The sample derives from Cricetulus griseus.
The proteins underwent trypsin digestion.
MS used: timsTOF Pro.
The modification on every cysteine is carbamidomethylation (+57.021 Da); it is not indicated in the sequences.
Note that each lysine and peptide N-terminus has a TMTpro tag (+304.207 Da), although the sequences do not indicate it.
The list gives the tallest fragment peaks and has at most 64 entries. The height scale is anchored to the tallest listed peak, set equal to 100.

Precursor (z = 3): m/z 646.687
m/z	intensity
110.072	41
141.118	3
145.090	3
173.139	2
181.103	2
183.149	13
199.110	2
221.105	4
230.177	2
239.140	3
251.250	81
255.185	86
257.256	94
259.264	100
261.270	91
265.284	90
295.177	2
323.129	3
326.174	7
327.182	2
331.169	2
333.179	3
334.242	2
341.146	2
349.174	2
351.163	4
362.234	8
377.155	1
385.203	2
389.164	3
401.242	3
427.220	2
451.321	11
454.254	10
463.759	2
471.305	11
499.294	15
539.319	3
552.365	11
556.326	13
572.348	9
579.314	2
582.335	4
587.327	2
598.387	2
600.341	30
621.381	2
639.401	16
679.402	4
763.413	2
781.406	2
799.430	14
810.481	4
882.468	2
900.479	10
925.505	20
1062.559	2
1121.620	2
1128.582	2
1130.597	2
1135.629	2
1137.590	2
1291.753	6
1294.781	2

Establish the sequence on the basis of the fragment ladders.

Since the precursor at m/z 646.687 has charge 3+, its neutral mass is 1937.039 Da.

We read the y series from the C-terminus, starting from water plus a proton (19.018):
y1 451.321: +432.303 = K(+304.21)
y2 552.365: +101.044 = T
y3 639.401: +87.036 = S
y4 799.430: +160.029 = C(+57.02)
y5 900.479: +101.049 = T
y7 1128.582: +228.103 = a gap that may be D + L/I, or E + V, or M + P, or N + N (this step gives no order)
MH+ - last y ion: 809.46 = a gap, not read here

Reading from the N-terminal end, the b series starts at a proton (1.007):
b1 362.234: +361.227 = G with the terminal +304.21
b2 499.294: +137.060 = H
b3 600.341: +101.047 = T
b5 810.481: +210.140 = a gap that may be L/I + P (this step gives no order)
b6 925.505: +115.024 = D

b 925.505 plus y 900.479 differs from the neutral mass plus two protons by 113.07 = L/I

Together the steps give GHT<210.140>DLTCSTK, with each open stretch written as its mass. Read L as L or I.

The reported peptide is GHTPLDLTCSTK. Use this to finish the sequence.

210.140 = PL (calculated 210.137)
Its calculated mass is 1937.054 Da, and the precursor gives 1937.039.

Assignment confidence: 99%
Fragment assignments: {"Imm-H": 110.072, "a1+": 334.242, "b1+": 362.234, "internal-TPLD": 427.220, "y1+": 451.321, "b6-H2O++": 454.254, "a2+": 471.305, "b2+": 499.294, "y2+": 552.365, "a3+": 572.348, "b3-H2O+": 582.335, "b3+": 600.341, "y3-H2O+": 621.381, "y3+": 639.401, "y4-H2O+": 781.406, "y4+": 799.430, "b5+": 810.481, "y5-H2O+": 882.468, "y5+": 900.479, "b6+": 925.505, "b8-H2O+": 1121.620, "y7+": 1128.582}